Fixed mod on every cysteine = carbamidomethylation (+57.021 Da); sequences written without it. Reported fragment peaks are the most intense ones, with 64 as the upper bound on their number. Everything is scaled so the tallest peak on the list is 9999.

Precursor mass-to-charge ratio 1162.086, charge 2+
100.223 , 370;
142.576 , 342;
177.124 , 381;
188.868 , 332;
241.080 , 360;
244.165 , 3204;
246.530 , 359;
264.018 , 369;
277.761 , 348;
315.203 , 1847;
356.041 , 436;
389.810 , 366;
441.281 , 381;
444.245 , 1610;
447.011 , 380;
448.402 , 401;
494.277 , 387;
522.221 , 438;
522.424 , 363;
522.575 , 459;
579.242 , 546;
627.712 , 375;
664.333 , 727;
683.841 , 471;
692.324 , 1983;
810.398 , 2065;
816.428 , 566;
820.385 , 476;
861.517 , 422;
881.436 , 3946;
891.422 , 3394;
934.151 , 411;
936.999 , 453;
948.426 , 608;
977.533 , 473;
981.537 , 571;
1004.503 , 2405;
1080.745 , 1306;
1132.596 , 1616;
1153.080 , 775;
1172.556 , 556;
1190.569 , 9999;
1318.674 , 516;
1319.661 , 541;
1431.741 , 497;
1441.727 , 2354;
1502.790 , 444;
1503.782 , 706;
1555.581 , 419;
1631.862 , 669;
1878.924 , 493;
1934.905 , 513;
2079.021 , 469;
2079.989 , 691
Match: SAYEAGIQALKPPDAPGPDEAPK via the M+1 peak
Certainty: 0.90
Modified residues: none | Backbone bonds with an ion: 12 of 22 | From protein: Neurabin-2 (PPP1R9B, Q96SB3) | Protein's organism: Homo sapiens | Precursor neutral mass: 2322.157 Da (M+1 peak)
Ion assignments: 244.165 y2+, 315.203 y3+, 441.281 internal QALK, 444.245 y4+, 522.221 b5+, 579.242 b6+, 664.333 a7+, 692.324 b7+, 810.398 y8+, 820.385 b8+, 881.436 y9+, 891.422 b9+, 1004.503 b10+, 1132.596 b11+, 1153.080 parent-NH3++, 1172.556 y12-H2O+, 1190.569 y12+, 1318.674 y13+, 1431.741 y14+, 1441.727 b14+, 1502.790 y15+, 1503.782 y15+ 13C, 1878.924 b19+, 2079.021 b21+

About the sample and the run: Species of origin: Homo sapiens. Sample conditions: material: cells; strain: 143B.TK- and its rho0 derivative (mixed); method: SILAC labelling, Q Exactive; silac mix: rho0 cells versus parental 143B.TK- cells. The digesting enzyme was trypsin. Fragmentation used: HCD.